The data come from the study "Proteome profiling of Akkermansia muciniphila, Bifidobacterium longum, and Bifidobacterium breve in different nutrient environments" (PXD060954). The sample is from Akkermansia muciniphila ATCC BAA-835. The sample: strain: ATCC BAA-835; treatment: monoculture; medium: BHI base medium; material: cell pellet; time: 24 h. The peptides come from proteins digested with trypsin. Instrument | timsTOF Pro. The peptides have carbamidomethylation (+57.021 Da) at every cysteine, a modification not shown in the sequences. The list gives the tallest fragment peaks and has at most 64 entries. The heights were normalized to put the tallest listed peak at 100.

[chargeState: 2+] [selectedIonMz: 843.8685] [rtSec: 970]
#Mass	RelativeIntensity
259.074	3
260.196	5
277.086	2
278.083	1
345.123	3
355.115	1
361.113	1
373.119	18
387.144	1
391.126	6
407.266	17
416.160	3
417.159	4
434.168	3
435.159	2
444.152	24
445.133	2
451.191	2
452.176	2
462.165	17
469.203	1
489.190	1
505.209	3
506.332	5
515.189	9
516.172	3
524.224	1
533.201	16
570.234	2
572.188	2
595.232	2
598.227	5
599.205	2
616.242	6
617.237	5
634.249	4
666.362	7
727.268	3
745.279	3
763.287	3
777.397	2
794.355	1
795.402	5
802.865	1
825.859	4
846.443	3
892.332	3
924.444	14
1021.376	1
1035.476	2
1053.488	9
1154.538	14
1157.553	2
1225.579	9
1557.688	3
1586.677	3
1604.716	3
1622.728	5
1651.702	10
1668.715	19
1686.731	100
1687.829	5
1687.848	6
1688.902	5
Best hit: EM[+15.9949]NAATEEECVFLK
Match probability: 99%
Next best: none
Molecular formula: C70H111N17O27S2; Calculated mass: 1685.7277 Da; Share of listed intensity explained: 74%; Cleavages seen: 12 of 13; Protein: Phosphoribosylaminoimidazole-succinocarboxamide synthase (purC, B2UP00); Residues: 136-149; Organism: Akkermansia muciniphila; Measured neutral mass: 1685.722 Da; Order not fixed by the main ion series: L13-K14
Marked peaks:
| m/z | ion |
|---|---|
| 259.074 | b_2-H2O |
| 260.196 | y_2 |
| 277.086 | b_2 |
| 373.119 | b_3-H2O |
| 391.126 | b_3 |
| 407.266 | y_3 |
| 434.168 | a_4 |
| 444.152 | b_4-H2O |
| 445.133 | b_4-NH3 |
| 462.165 | b_4 |
| 469.203 | b_5-CH4SO |
| 505.209 | a_5 |
| 506.332 | y_4 |
| 515.189 | b_5-H2O |
| 516.172 | b_5-NH3 |
| 533.201 | b_5 |
| 616.242 | b_6-H2O |
| 634.249 | b_6 |
| 666.362 | y_5 |
| 745.279 | b_7-H2O |
| 763.287 | b_7 |
| 777.397 | y_6-H2O |
| 795.402 | y_6 |
| 892.332 | b_8 |
| 924.444 | y_7 |
| 1021.376 | b_9 |
| 1035.476 | y_8-H2O |
| 1053.488 | y_8 |
| 1154.538 | y_9 |
| 1225.579 | y_10 |
| 1557.688 | y_13 |
| 1686.731 | parent |